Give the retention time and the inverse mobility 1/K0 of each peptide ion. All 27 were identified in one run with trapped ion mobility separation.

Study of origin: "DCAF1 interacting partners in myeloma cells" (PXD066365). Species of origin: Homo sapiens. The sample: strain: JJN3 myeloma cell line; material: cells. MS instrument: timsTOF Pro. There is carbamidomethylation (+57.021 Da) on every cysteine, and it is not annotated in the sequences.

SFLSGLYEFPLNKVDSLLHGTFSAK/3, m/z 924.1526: 111.9 min, 1/K0 1.123
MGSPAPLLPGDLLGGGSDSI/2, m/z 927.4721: 109.9 min, 1/K0 1.112
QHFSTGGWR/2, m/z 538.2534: 38.8 min, 1/K0 0.826
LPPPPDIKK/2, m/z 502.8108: 41.0 min, 1/K0 0.803
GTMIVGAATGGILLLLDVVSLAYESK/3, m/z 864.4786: 119.2 min, 1/K0 1.123
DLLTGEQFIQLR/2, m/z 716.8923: 97.5 min, 1/K0 0.982
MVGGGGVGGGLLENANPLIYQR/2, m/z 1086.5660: 95.4 min, 1/K0 1.203
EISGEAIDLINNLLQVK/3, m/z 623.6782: 113.7 min, 1/K0 0.905
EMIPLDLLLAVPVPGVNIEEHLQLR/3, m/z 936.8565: 117.5 min, 1/K0 1.005
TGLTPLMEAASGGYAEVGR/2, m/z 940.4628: 92.3 min, 1/K0 1.130
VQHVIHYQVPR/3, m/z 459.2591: 39.6 min, 1/K0 0.812
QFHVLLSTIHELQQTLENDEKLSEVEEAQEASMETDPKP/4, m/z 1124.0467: 109.7 min, 1/K0 1.240
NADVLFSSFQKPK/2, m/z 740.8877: 68.8 min, 1/K0 1.041
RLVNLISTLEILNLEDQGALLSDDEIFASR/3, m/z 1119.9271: 116.5 min, 1/K0 1.099
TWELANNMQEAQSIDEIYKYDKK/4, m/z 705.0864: 89.6 min, 1/K0 0.892
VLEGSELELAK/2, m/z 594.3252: 62.9 min, 1/K0 0.913
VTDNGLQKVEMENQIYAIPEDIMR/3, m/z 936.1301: 99.1 min, 1/K0 0.970
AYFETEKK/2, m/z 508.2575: 14.8 min, 1/K0 0.833
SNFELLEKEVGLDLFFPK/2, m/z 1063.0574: 110.7 min, 1/K0 1.253
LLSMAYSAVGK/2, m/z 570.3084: 66.1 min, 1/K0 0.869
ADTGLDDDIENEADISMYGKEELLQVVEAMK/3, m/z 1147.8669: 112.3 min, 1/K0 1.080
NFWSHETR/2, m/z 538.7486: 39.1 min, 1/K0 0.849
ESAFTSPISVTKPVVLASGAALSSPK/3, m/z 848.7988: 93.4 min, 1/K0 1.096
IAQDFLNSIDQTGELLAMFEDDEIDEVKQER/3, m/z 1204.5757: 116.9 min, 1/K0 1.105
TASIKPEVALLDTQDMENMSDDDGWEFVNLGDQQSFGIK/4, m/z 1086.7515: 109.5 min, 1/K0 1.141
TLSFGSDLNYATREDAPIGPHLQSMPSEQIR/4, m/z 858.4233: 90.8 min, 1/K0 0.963
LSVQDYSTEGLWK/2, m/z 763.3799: 85.7 min, 1/K0 0.988